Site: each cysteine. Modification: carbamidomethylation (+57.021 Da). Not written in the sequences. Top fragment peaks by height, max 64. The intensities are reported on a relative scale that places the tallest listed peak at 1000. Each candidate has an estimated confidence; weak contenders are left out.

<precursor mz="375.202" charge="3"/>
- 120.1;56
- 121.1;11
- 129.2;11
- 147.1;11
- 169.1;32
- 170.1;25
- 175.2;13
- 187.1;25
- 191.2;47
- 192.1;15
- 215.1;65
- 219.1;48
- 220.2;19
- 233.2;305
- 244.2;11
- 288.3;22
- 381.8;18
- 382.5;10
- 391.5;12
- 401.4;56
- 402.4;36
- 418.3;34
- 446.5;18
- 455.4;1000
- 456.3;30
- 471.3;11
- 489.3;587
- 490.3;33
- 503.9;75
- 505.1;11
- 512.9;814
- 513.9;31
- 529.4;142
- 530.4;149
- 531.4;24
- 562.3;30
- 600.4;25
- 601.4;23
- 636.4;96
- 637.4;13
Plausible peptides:
1. VDFSQRPFK - confident, 99%
Formula: C52H78N14O14
Calculated mass: 1122.5822 Da
Intensity explained: 68%
Backbone bonds with an ion: 3 of 8
Precursor neutral mass: 1122.584 Da
Residues the ladder does not order: F3-F8
Fragment assignments: 455.4 [y7++] | 512.9 [y8++] | 489.3 [b8++] | 530.4 [y4-NH3+] | 215.1 [b2+] | 120.1 [immonium F] | 187.1 [a2+] | 531.4 [y4-NH3+ 13C]

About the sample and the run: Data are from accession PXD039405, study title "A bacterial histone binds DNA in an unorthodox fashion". Recorded for this sample: organism: Bdellovibrio bacteriovorus; material: cells; extract: sucrose gradient top fraction (soluble cytosolic proteins); method: LTQ Orbitrap Velos, CID, 120 min stepped gradient. Cleavage enzyme: trypsin. Precursors were fragmented using CID. Fragment tolerance: 0.5 m/z.